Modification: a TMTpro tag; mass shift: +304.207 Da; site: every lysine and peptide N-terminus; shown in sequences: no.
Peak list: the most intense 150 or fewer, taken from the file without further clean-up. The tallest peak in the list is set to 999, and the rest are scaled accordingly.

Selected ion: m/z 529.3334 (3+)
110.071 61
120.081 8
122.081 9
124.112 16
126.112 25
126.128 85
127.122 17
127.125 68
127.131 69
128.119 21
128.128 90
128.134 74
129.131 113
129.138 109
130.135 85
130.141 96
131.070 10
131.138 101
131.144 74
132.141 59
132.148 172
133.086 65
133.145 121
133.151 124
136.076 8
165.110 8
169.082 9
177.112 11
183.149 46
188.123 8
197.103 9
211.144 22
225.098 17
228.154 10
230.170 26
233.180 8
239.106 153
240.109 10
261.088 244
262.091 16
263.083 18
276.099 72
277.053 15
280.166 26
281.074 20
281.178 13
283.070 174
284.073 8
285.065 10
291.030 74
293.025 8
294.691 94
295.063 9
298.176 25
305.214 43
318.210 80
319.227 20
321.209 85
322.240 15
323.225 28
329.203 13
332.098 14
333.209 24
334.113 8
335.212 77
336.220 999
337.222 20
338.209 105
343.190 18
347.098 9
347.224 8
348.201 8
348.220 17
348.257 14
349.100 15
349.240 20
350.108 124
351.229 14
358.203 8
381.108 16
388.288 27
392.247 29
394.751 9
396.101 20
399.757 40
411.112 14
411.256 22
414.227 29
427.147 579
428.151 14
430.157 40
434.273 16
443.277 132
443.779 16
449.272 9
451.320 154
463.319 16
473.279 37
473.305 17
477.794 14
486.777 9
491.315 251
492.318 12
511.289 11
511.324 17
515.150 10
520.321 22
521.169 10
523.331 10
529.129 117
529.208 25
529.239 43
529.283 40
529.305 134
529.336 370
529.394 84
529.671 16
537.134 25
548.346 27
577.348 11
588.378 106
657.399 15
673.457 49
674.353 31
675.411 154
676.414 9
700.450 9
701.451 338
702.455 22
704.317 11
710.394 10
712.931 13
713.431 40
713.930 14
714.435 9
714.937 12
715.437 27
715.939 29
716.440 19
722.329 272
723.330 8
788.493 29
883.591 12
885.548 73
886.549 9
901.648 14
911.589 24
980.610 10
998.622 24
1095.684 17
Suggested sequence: SVPLPISHK (99%)
Modified residues: only the fixed ones | Elemental formula: C61[13C]14H126N14[15N]4O18 | Monoisotopic mass: 1584.9849 Da | Explained intensity: 43% | Bond coverage: 7 of 8 | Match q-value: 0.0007 | From protein: Ubiquitin carboxyl-terminal hydrolase 11 (USP11, P51784) | Location: 485-493 | Protein's organism: Homo sapiens | Precursor neutral mass: 1584.978 Da | Cleavage: one end was not made by the enzyme
Fragment annotation: 110.071 = H immonium, 126.128 = reporter ion, 127.122 = reporter ion, 127.125 = reporter ion, 127.131 = reporter ion, 128.128 = reporter ion, 128.134 = reporter ion, 129.131 = reporter ion, 129.138 = reporter ion, 130.135 = reporter ion, 130.141 = reporter ion, 131.138 = reporter ion, 131.144 = reporter ion, 132.141 = reporter ion, 132.148 = reporter ion, 133.145 = reporter ion, 133.151 = reporter ion, 280.166 = internal PIS-H2O, 294.691 = y2++, 298.176 = internal PIS, 305.214 = intact tag, 329.203 = y3-H2O++, 338.209 = y3++, 392.247 = b1, 394.751 = y4++, 434.273 = y5-H2O++, 443.277 = y5++, 443.779 = y5++ isotope, 451.320 = y1, 463.319 = a2, 473.305 = b2-H2O, 491.315 = b2, 492.318 = b2 isotope, 523.331 = parent-H2O+++, 529.336 = parent+++, 529.671 = parent+++ isotope, 548.346 = y7++, 657.399 = y3-H2O, 673.457 = a4, 675.411 = y3, 676.414 = y3 isotope, 701.451 = b4, 702.455 = b4 isotope, 788.493 = y4, 883.591 = a6, 885.548 = y5, 886.549 = y5 isotope, 911.589 = b6, 980.610 = b7-H2O, 998.622 = b7, 1095.684 = y7

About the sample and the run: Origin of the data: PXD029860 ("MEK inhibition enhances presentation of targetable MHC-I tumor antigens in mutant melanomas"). Taxon: Homo sapiens. Sample conditions: strain: IPC-298; material: melanoma cells. Proteins were digested with trypsin. The peptide ions were fragmented by HCD; the mass spectrometer was Orbitrap Exploris 480.